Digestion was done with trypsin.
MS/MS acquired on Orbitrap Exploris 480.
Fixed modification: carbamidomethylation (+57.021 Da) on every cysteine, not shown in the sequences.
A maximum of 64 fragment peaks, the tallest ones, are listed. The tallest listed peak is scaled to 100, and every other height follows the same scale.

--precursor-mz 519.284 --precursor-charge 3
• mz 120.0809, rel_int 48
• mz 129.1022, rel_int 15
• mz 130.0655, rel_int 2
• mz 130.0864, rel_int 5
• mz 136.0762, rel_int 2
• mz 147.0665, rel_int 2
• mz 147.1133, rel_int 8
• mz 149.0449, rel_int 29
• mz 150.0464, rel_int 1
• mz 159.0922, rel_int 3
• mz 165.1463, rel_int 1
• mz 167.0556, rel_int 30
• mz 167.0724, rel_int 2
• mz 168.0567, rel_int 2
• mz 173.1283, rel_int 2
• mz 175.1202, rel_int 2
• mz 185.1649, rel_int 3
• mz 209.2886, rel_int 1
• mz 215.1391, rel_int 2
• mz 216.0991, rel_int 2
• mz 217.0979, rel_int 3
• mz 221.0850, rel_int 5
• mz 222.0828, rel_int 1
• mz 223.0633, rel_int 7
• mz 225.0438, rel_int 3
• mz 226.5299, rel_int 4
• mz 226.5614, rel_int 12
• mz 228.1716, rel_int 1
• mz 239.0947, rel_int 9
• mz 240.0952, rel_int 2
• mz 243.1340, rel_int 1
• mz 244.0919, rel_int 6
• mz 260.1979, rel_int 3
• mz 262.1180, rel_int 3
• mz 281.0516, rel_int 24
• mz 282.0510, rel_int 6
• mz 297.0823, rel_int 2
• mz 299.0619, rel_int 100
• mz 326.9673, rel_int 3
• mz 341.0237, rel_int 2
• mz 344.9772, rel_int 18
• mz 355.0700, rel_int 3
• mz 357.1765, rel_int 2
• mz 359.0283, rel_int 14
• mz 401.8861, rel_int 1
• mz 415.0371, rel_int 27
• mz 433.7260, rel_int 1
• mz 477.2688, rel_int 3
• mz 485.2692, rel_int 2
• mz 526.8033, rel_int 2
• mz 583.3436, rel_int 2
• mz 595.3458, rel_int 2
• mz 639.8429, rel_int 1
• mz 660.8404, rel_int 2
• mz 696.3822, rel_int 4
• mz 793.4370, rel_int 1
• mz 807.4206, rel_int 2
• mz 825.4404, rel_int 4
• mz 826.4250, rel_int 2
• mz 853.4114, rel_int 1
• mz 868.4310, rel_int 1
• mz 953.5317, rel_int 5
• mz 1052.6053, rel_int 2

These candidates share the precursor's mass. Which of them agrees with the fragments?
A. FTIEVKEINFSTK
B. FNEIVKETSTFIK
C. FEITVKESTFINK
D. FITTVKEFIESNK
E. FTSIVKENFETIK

FNEIVKETSTFIK (B). Count of matched b and y ions: 1 for A, 11 for B, 1 for C, 1 for D and 2 for E.

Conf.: 99%
Explained peaks: 120.08 = imm F | 129.10 = y1-H2O | 147.11 = y1 | 130.09 = y1-NH3 | 953.53 = y8 | 825.44 = y7 | 696.38 = y6 | 262.12 = b2 | 477.27 = y8++ | 260.20 = y2 | 807.42 = y7-H2O | 1052.61 = y9 | 595.35 = y5 | 583.34 = y10++ | 526.80 = y9++